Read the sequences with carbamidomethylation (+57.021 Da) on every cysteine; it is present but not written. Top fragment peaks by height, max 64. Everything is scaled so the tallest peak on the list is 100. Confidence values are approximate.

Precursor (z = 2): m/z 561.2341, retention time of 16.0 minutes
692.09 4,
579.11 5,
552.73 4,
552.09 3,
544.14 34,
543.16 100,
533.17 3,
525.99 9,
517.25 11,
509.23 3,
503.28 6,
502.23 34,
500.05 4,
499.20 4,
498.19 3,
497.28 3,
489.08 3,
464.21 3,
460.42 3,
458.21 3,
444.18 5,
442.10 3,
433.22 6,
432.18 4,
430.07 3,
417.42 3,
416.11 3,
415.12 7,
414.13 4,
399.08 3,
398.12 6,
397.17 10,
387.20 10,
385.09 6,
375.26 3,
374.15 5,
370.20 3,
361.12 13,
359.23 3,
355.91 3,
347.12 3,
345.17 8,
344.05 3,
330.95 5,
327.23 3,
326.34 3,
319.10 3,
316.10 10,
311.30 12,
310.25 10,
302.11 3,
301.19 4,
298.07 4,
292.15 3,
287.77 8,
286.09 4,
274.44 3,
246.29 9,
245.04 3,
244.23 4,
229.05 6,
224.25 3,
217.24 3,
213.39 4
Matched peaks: 464.21 y4 | 525.99 y9²⁺ | 430.07 b4 | 543.16 b5 +I | 544.14 b5+i
ID: ADDQIDDSDK, 90%
Modified residues: none
Formula: C43H68N12O23
Calculated monoisotopic mass: 1120.4520 Da
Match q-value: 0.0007
From protein: Anti-sigma-I factor RsgI (rsgI, O31655)
Position in protein: 280-289
Protein's organism: Bacillus subtilis
Precursor neutral mass: 1120.454 Da

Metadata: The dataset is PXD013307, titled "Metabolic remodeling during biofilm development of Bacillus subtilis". Taxonomy: Bacillus subtilis subsp. subtilis NCIB 3610 = ATCC 6051 = DSM 10. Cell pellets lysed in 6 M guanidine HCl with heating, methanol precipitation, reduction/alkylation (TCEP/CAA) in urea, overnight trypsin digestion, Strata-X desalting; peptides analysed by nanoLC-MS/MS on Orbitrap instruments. Sample conditions: strain: NCIB 3610; material: pellicle biofilm cells; time: 32 h. The peptides result from digestion with trypsin. Fragment ions were generated by HCD. Fragment masses are of low resolution, good to about 0.5 m/z.